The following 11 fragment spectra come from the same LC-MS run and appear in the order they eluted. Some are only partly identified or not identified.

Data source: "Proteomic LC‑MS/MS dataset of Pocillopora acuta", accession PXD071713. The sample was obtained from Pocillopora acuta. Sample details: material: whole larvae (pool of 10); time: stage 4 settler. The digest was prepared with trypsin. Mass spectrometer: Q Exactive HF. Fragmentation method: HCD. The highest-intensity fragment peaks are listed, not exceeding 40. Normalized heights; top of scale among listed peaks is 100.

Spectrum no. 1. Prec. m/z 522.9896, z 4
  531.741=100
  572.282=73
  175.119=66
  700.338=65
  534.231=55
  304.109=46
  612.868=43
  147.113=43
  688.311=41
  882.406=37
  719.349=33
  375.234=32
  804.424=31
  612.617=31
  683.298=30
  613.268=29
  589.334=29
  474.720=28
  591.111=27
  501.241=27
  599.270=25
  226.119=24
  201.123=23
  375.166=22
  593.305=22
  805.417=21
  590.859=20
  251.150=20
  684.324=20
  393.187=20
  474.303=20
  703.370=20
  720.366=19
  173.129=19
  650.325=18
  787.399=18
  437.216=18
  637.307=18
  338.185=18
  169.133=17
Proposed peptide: HNGLHEPYNYYQAYYR picked at isotope +1
Confidence: 0.99
Close rivals: none
Fragment assignments:
m/z 175.119: y1
m/z 338.185: y2
m/z 501.241: y3
m/z 572.282: y4
m/z 700.338: y5
m/z 688.311: b6
m/z 393.187: b7^2
m/z 474.720: b8^2
m/z 531.741: b9^2
m/z 613.268: b10^2
m/z 375.166: internal PYN
m/z 437.216: internal GLHE

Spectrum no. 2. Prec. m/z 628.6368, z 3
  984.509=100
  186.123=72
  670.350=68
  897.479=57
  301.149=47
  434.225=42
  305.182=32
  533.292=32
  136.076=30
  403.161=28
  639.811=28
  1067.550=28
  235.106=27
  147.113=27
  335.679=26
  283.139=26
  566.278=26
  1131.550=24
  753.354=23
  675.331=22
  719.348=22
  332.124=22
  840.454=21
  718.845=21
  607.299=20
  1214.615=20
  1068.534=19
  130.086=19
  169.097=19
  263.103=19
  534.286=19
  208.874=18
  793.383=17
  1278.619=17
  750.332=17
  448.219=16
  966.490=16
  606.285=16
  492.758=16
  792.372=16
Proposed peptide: GKDFSAFM(diox)AGGIHVEGTK
Confidence: 0.85
Close rivals: none
Fragment assignments:
m/z 147.113: y1
m/z 305.182: y3
m/z 434.225: y4
m/z 533.292: y5
m/z 670.350: y6
m/z 335.679: y6^2
m/z 840.454: y8
m/z 897.479: y9
m/z 1131.550: y11
m/z 566.278: y11^2
m/z 1278.619: y12
m/z 639.811: y12^2
m/z 675.331: y13^2
m/z 718.845: y14^2
m/z 792.372: y15^2
m/z 186.123: b2
m/z 301.149: b3
m/z 448.219: b4
m/z 606.285: b6
m/z 753.354: b7
m/z 130.086: y1-NH3
m/z 169.097: b2-NH3
m/z 283.139: b3-H2O
m/z 235.106: internal FS
m/z 263.103: internal DF
m/z 719.348: y14^2 isotope

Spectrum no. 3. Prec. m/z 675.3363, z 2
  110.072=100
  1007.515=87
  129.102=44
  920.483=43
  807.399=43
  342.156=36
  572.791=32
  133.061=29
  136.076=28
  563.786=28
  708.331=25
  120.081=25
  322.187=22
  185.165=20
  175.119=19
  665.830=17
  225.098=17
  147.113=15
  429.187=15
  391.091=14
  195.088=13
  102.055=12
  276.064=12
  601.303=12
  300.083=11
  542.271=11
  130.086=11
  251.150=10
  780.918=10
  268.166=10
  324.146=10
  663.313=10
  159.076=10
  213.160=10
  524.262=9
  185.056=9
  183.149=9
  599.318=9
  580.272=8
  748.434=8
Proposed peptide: FGHSLVQEEFR picked at isotope +1
Confidence: 0.99
Close rivals: none
Fragment assignments:
m/z 175.119: y1
m/z 322.187: y2
m/z 580.272: y4
m/z 708.331: y5
m/z 807.399: y6
m/z 920.483: y7
m/z 1007.515: y8
m/z 572.791: y9^2
m/z 601.303: y10^2
m/z 342.156: b3
m/z 429.187: b4
m/z 542.271: b5
m/z 563.786: y9-H2O^2
m/z 324.146: b3-H2O
m/z 524.262: b5-H2O
m/z 665.830: prec-H2O^2
m/z 185.165: internal LV-CO
m/z 195.088: internal GH
m/z 213.160: internal LV
m/z 225.098: internal HS
m/z 102.055: immonium E
m/z 110.072: immonium H
m/z 120.081: immonium F

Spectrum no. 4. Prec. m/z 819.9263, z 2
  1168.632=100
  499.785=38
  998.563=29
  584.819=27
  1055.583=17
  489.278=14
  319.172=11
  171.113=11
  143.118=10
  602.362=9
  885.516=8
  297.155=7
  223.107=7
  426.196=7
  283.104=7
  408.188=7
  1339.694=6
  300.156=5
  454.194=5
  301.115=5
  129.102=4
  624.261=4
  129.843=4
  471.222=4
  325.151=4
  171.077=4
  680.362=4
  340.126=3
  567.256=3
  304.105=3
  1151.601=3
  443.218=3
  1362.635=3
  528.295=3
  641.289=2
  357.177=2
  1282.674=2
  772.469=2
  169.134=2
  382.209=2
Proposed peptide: GLEGNP(ox)GP(ox)P(ox)GIIGISGR
Confidence: 0.90
Close rivals: none
Fragment assignments:
m/z 319.172: y3
m/z 489.278: y5
m/z 602.362: y6
m/z 772.469: y8
m/z 885.516: y9
m/z 998.563: y10
m/z 499.785: y10^2
m/z 1055.583: y11
m/z 528.295: y11^2
m/z 1168.632: y12
m/z 584.819: y12^2
m/z 1282.674: y13
m/z 1339.694: y14
m/z 171.113: b2
m/z 300.156: b3
m/z 357.177: b4
m/z 471.222: b5
m/z 641.289: b7
m/z 1151.601: y12-NH3
m/z 454.194: b5-NH3
m/z 624.261: b7-NH3
m/z 143.118: a2
m/z 171.077: internal P(ox)G
m/z 283.104: internal EGN-H2O
m/z 301.115: internal EGN

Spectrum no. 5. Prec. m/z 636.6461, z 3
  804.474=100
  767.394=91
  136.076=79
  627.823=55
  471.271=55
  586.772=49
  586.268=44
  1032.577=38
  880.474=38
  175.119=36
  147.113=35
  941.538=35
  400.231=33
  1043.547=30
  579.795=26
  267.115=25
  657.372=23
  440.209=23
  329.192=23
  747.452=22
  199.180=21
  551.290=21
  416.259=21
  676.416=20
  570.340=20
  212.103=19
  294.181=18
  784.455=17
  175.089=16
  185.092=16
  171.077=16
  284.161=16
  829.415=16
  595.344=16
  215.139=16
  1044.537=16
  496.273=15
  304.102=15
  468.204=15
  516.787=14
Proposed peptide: M(ox)FDSSKYPDGKDLLFK picked at isotope +1
Confidence: 0.35
Close rivals: none
Fragment assignments:
m/z 147.113: y1
m/z 294.181: y2
m/z 1032.577: y9
m/z 516.787: y9^2
m/z 267.115: a2
m/z 136.076: immonium Y

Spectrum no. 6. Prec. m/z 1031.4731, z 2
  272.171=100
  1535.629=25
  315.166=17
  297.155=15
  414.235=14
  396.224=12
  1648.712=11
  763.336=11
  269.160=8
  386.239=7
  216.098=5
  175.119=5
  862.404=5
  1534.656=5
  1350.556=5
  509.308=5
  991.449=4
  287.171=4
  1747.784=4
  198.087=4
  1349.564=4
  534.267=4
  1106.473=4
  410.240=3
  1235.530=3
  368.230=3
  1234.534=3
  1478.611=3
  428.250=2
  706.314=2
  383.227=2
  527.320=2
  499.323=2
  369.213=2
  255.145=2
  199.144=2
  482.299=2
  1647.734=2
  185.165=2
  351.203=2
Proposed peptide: GGTVVIGQ(deam)DQDEVGGDFDPR
Confidence: 0.70
Close rivals: GGTVVIGQDQ(deam)DEVGGDFDPR 0.25
The site of the modification is ambiguous.
Fragment assignments (best match):
m/z 175.119: y1
m/z 272.171: y2
m/z 534.267: y4
m/z 706.314: y6
m/z 763.336: y7
m/z 862.404: y8
m/z 991.449: y9
m/z 1106.473: y10
m/z 1234.534: y11
m/z 1349.564: y12
m/z 1478.611: y13
m/z 1535.629: y14
m/z 1648.712: y15
m/z 1747.784: y16
m/z 216.098: b3
m/z 315.166: b4
m/z 414.235: b5
m/z 527.320: b6
m/z 255.145: y2-NH3
m/z 198.087: b3-H2O
m/z 297.155: b4-H2O
m/z 396.224: b5-H2O
m/z 509.308: b6-H2O
m/z 287.171: a4
m/z 386.239: a5
m/z 499.323: a6
m/z 199.144: internal VV
m/z 1235.530: y11 isotope
m/z 1350.556: y12 isotope

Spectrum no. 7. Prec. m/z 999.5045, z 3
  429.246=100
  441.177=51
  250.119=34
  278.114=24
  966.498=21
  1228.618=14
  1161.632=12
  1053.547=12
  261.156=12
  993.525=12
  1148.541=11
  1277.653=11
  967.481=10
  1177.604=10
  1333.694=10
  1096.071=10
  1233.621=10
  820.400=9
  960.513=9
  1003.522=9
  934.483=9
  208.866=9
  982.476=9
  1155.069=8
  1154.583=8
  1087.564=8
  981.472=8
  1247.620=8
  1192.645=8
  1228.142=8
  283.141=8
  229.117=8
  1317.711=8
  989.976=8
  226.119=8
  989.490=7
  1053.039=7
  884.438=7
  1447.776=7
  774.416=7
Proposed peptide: NYYVTYSVEGGPYLAYKENQLIPANK picked at isotope +2
Confidence: 0.90
Close rivals: none
Fragment assignments:
m/z 261.156: y2
m/z 429.246: y4
m/z 1317.711: y11
m/z 1096.071: y20^2
m/z 1177.604: y21^2
m/z 1228.142: y22^2
m/z 1277.653: y23^2
m/z 278.114: b2
m/z 441.177: b3
m/z 1087.564: y20-NH3^2
m/z 250.119: a2
m/z 229.117: internal VE
m/z 283.141: internal PAN

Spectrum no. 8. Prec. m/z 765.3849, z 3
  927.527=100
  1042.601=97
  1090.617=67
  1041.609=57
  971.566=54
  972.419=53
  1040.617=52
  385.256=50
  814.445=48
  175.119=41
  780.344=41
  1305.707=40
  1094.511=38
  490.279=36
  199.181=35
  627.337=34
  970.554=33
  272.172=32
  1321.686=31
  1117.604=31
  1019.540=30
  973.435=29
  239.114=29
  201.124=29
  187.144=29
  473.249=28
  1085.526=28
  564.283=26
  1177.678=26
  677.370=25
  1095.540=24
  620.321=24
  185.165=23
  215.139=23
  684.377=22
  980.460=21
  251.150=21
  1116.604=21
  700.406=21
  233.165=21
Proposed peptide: HLYTLDGGDILNSLC(cam)FSPNR picked at isotope +2
Confidence: 0.90
Close rivals: none
Fragment assignments:
m/z 175.119: y1
m/z 473.249: y4
m/z 620.321: y5
m/z 780.344: y6
m/z 980.460: y8
m/z 1094.511: y9
m/z 251.150: b2
m/z 1085.526: b10

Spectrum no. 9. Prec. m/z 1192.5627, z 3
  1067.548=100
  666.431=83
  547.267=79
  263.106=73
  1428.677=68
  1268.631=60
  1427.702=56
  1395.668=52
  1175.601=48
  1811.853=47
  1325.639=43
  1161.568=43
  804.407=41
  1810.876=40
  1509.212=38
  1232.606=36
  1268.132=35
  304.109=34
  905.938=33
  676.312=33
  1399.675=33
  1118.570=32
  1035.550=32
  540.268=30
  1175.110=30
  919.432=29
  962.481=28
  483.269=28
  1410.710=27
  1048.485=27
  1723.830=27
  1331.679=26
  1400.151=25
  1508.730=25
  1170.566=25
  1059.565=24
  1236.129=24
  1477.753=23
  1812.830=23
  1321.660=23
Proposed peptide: EVLSEYGFDGENTPIISGSALYALEDKEPAM(ox)GR picked at isotope +1
Confidence: 0.95
Close rivals: none
Fragment assignments:
m/z 547.267: y5
m/z 676.312: y6
m/z 804.407: y7
m/z 919.432: y8
m/z 1048.485: y9
m/z 1161.568: y10
m/z 1232.606: y11
m/z 1395.668: y12
m/z 1508.730: y13
m/z 1723.830: y16
m/z 1810.876: y17
m/z 905.938: y17^2
m/z 962.481: y18^2
m/z 1067.548: y20^2
m/z 1175.110: y22^2
m/z 1268.132: y24^2
m/z 1325.639: y25^2
m/z 1427.702: y27^2
m/z 1509.212: y28^2
m/z 483.269: y5-CH4SO
m/z 1035.550: y20-CH4SO^2
m/z 1236.129: y24-CH4SO^2
m/z 540.268: b5-H2O
m/z 263.106: internal FD
m/z 1268.631: y24^2 isotope

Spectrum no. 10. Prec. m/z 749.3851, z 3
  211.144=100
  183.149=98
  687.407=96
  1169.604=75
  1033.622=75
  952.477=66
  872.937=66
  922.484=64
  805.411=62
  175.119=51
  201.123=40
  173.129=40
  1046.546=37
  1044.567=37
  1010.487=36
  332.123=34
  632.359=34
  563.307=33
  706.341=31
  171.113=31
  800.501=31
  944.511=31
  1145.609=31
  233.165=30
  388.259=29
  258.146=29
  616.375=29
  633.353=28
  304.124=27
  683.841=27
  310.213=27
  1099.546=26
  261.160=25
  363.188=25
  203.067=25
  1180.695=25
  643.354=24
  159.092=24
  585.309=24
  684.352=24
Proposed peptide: KYEVGEVFFTDEIAEVLQK picked at isotope +2
Confidence: 0.99
Close rivals: none
Fragment assignments:
m/z 388.259: y3
m/z 616.375: y5
m/z 687.407: y6
m/z 800.501: y7
m/z 1044.567: y9
m/z 1145.609: y10
m/z 706.341: b6
m/z 805.411: b7
m/z 952.477: b8
m/z 1099.546: b9
m/z 258.146: y2-NH3

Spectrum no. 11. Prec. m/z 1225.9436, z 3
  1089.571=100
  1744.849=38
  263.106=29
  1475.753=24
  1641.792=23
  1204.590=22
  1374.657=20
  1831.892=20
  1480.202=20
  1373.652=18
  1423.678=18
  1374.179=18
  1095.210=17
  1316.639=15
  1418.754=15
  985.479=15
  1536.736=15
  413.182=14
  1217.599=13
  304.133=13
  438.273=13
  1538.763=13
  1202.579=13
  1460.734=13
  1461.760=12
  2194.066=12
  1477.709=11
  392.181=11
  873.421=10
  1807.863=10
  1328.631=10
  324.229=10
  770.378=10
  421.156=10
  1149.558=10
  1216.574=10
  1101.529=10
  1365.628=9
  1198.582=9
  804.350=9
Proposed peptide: DLYPLLNVDDLYGTLHSPGDGTIDPASWATSLTR picked at isotope +2
Confidence: 0.90
Close rivals: none
Fragment assignments:
m/z 1089.571: y10
m/z 1204.590: y11
m/z 1418.754: y13
m/z 1475.753: y14
m/z 1744.849: y17
m/z 1831.892: y18
m/z 1373.652: y26^2
m/z 1480.202: y28^2
m/z 1536.736: y29^2
m/z 1641.792: y31^2
m/z 392.181: b3
m/z 324.229: internal PLL
m/z 438.273: internal PLLN